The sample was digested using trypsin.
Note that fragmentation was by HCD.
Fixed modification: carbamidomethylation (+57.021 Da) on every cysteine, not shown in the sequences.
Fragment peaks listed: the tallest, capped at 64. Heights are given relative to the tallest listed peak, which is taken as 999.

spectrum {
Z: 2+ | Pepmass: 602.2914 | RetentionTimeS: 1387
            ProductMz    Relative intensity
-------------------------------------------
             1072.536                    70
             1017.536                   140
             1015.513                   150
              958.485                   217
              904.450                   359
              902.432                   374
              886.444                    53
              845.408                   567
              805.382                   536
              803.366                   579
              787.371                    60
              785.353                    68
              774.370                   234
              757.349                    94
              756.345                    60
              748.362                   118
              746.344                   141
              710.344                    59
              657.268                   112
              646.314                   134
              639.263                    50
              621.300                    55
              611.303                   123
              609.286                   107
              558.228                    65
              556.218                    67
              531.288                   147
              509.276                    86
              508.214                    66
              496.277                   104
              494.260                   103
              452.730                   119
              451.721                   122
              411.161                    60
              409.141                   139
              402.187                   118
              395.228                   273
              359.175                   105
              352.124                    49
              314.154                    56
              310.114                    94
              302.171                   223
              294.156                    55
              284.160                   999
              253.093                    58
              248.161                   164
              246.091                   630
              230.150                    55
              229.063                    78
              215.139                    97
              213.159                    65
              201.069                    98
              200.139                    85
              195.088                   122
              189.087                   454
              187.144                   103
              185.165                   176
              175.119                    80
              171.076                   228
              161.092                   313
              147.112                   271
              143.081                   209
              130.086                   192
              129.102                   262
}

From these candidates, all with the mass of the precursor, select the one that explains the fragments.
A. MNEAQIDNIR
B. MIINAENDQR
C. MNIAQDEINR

(C)
The b and y ion matches total 4 for A, 2 for B and 9 for C.

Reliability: 99%
Explained peaks: y(1) (175.12), b(2)-NH3 (229.06), b(2) (246.09), b(3) (359.18), y(4) (531.29), y(5) (646.31), y(6)-NH3 (757.35), y(6) (774.37), y(7) (845.41), y(8) (958.49), y(9) (1072.54)